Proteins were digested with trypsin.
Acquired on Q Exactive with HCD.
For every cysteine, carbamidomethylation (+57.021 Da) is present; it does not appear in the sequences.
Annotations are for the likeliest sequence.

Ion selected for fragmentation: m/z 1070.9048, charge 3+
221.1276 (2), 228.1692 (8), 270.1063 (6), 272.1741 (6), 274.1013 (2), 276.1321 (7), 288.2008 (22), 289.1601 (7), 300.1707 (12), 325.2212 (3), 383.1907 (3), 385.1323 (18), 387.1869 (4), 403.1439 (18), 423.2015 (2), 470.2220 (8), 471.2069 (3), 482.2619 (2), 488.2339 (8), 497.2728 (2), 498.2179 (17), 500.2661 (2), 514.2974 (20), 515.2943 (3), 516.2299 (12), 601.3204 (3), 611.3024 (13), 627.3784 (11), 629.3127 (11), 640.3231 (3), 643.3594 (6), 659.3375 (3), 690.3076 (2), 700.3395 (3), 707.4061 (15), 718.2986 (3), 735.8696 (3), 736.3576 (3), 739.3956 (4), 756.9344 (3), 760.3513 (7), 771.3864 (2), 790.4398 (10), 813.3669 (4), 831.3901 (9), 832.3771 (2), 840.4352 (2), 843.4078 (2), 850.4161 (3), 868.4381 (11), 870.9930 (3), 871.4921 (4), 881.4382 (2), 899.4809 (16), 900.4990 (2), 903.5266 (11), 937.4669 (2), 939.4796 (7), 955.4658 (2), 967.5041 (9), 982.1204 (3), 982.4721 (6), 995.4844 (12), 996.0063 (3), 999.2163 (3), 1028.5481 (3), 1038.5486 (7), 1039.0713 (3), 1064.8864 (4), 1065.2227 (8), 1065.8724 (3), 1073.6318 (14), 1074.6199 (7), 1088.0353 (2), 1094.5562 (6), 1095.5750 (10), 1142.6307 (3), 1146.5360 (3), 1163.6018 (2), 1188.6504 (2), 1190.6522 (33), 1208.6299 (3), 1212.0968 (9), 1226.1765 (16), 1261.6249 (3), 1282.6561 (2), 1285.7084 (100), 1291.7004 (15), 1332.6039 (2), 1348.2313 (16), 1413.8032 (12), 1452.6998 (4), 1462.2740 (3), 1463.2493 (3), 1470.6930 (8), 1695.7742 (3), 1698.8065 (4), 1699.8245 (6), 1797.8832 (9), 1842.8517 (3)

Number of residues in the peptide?
29 residues in total.

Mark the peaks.
288.2008 → y2 +IR
514.2974 → y4 +PE
627.3784 → y5 +L
790.4398 → y6 +Y
903.5266 → y7 +L
1073.6318 → y9 +GL
1188.6504 → y10 +D
1285.7084 → y11 +P
643.3594 → y11²⁺
1413.8032 → y12 +K
707.4061 → y12²⁺
756.9344 → y13²⁺ +V
870.9930 → y15²⁺ +VE
1028.5481 → y18²⁺ +AED
1190.6522 → y21²⁺ +PVK
1226.1765 → y22²⁺ +A
1291.7004 → y23²⁺ +M
1348.2313 → y24²⁺ +L
403.1439 → b4
516.2299 → b5 +I
629.3127 → b6 +L
760.3513 → b7 +M
831.3901 → b8 +A
1470.6930 → b14
1698.8065 → b16 +VE
1797.8832 → b17 +V
497.2728 → y4-NH3
270.1063 → b3-H2O
385.1323 → b4-H2O
498.2179 → b5-H2O
611.3024 → b6-H2O
813.3669 → b8-H2O
1208.6299 → b12-H2O
1452.6998 → b14-H2O
488.2339 → a5
601.3204 → a6
1064.8864 → precursor-H2O³⁺
1065.2227 → precursor-NH3³⁺
228.1692 → int(VK)
274.1013 → int(SAD)
325.2212 → int(PVK)
383.1907 → int(PDGL)
387.1869 → int(SADI)
640.3231 → int(PVKAED)
659.3375 → int(PDGLLY)
871.4921 → y15²⁺ 13C
1699.8245 → b16 13C

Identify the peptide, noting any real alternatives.
1) ESADILMAPVKAEDVEVKPDGLLYLPEIR (high)

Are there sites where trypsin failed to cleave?
1, after K11.

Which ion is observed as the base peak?
For m/z 1285.7084, the assignment is y11: the last 11 residues (PDGLLYLPEIR), charge 1+.

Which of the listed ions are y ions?
y2, y4, y5, y6, y7, y9, y10, y11, y12, y13, y15, y18, y21, y22, y23 and y24.